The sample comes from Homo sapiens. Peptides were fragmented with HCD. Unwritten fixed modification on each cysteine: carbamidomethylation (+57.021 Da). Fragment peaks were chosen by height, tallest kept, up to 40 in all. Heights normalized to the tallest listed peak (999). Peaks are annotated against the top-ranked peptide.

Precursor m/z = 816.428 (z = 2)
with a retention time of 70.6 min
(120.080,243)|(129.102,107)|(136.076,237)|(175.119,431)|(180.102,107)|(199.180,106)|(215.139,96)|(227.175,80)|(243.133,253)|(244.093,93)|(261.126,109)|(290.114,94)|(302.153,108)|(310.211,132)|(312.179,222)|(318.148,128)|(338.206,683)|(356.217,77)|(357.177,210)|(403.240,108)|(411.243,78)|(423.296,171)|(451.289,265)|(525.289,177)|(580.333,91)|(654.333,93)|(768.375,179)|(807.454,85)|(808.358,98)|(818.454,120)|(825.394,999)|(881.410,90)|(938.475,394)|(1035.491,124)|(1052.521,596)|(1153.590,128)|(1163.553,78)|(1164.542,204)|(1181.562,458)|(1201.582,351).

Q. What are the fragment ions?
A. y1 at 175.119, y2 at 312.179, y3 at 411.243, y4 at 525.289, y5 at 654.333, y6 at 768.375, y7 at 825.394, y8 at 938.475, y9 at 1052.521, y10 at 1181.562, b3 at 338.206, b4 at 451.289, b5 at 580.333, b7 at 807.454, y7-NH3 at 808.358, y9-NH3 at 1035.491, y10-H2O at 1163.553, y10-NH3 at 1164.542, a3 at 310.211, a4 at 423.296, int LL-CO at 199.180, int LE-CO at 215.139, int LL at 227.175, int LE at 243.133, int EN at 244.093, int LLE at 356.217, int LEN at 357.177

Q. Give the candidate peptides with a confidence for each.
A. [-17.0265]-QLLLENLGNENVHR
Confidence: 99%

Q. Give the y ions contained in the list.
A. y1, y2, y3, y4, y5, y6, y7, y8, y9 and y10.

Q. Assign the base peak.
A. At m/z 825.394 the ion is y7, which denotes the last 7 residues (GNENVHR), charge 1+.

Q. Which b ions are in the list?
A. b3, b4, b5 and b7.